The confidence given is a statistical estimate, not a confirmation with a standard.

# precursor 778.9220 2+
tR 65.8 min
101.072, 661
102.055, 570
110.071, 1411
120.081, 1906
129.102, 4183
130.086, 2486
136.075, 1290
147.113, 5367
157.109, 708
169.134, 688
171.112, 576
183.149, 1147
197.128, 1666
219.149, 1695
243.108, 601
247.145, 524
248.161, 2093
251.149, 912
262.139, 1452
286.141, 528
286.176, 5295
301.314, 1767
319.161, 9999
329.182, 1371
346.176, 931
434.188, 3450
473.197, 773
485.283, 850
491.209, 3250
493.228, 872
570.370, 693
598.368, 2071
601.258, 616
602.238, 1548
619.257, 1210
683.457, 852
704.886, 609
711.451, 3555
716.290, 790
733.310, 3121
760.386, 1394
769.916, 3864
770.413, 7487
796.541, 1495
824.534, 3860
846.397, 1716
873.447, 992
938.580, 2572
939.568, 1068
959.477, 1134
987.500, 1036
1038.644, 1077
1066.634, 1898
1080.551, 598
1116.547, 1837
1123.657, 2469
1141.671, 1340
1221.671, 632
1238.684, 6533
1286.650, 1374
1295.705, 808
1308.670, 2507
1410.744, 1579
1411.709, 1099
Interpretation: RGISALLLNQGN[Deamidated]GDK - firm, 99%
Formula: C65H113N21O23
Monoisotopic mass: 1555.8318 Da
Cleavages seen: 10 of 14
Precursor neutral mass: 1555.829 Da
Order not fixed by the main ion series: R1-A5
Ions assigned:
ion	m/z
imm. Q	101.072
y1-H2O+	129.102
y1-NH3+	130.086
y1+	147.113
int GI	171.112
int NQ	243.108
y2+	262.139
y3+	319.161
int GISA	329.182
y4+	434.188
y5-H2O+	473.197
b5+	485.283
y5+	491.209
a6+	570.370
b6+	598.368
y6-H2O+	601.258
y6-NH3+	602.238
a7+	683.457
b7+	711.451
y7-NH3+	716.290
y7+	733.310
precursor-H2O++	769.916
precursor-NH3++	770.413
a8+	796.541
b8+	824.534
y8+	846.397
b9+	938.580
y9+	959.477
a10+	1038.644
b10+	1066.634
b11+	1123.657
b12+	1238.684
b13+	1295.705
b14+	1410.744

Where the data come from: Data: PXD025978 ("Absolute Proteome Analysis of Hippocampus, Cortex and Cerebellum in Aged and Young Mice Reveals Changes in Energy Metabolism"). Material from Mus musculus was analysed. Experimental condition: strain: C57BL/10J; extract: SDS lysate, MED FASP LysC and trypsin digest. Proteolytic enzyme: trypsin. Recorded with HCD fragmentation (instrument: Q Exactive HF).